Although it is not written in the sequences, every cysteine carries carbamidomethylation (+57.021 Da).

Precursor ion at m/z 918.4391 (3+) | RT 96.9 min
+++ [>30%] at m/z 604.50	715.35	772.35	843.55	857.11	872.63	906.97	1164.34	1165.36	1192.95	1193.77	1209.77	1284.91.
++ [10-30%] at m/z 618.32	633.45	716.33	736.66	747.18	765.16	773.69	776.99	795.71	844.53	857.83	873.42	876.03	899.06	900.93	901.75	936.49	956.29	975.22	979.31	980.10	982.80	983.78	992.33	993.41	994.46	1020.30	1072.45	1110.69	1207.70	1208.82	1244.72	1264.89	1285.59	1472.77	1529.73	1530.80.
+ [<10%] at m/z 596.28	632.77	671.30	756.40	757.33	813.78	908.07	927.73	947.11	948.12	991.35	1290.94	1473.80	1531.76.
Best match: QGPSGPSGERGPPGPMGPPGLAGPP[Oxidation]GESGR
Probability correct: 0.65
Measured neutral mass: 2752.295 Da
Ion assignments: {"618.32": "y6+", "715.35": "y7+", "772.35": "y8+", "843.55": "y9+", "1110.69": "y12+", "1207.70": "y13+", "604.50": "y13++", "747.18": "y16++", "872.63": "y19++", "900.93": "y20++", "979.31": "y21++", "1072.45": "y23++", "1164.34": "y25++", "1192.95": "y26++", "795.71": "y26+++", "1284.91": "y28++", "857.11": "y28+++", "876.03": "y29+++", "1020.30": "b23++", "936.49": "b10-NH3+", "993.41": "b11-NH3+", "947.11": "b21-H2O++", "956.29": "b21++ or y10+", "716.33": "y7+ isotope", "844.53": "y9+ isotope", "994.46": "b11-NH3+ isotope"}

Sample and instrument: The sample was taken from Sus scrofa domesticus. Conditions of this sample: material: decellularized breast fatty tissue extracellular matrix. The proteins underwent trypsin digestion. The instrument in this experiment was LTQ Orbitrap Elite. Expect fragment mass errors of up to 0.5 m/z.